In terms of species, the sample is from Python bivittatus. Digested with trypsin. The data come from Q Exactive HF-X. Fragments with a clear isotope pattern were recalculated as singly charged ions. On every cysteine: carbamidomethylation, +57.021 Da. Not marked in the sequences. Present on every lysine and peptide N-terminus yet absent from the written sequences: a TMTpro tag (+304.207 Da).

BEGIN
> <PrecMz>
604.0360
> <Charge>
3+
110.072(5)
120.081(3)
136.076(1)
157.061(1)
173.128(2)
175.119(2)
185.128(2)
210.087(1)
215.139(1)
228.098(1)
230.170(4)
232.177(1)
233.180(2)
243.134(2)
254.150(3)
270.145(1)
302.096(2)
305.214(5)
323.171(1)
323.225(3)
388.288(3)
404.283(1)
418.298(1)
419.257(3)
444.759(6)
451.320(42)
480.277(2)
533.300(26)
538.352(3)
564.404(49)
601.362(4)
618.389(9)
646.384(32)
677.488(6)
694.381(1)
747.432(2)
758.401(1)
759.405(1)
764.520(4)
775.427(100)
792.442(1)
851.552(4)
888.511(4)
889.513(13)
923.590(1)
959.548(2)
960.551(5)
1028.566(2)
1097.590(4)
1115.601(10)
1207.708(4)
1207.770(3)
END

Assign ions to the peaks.
* 451.320 = y1
* 564.404 = y2
* 677.488 = y3
* 764.520 = y4
* 851.552 = y5
* 419.257 = b1
* 533.300 = b2
* 646.384 = b3
* 775.427 = b4
* 888.511 = b5
* 959.548 = b6
* 758.401 = b4-NH3
* 1028.566 = b7-H2O
* 1115.601 = b8-H2O
* 618.389 = a3
* 747.432 = a4
* 185.128 = internal IA
* 215.139 = internal IE-CO
* 243.134 = internal IE
* 305.214 = intact tag

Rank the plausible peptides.
NNIEIASSILK 0.99

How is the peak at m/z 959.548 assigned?
m/z 959.548 is b6: the first 6 residues (NNIEIA), charge 1+.

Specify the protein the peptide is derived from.
Protein SCO1 homolog, mitochondrial isoform X1 (LOC103062681, A0A9F3QVH4), residues 247 to 257.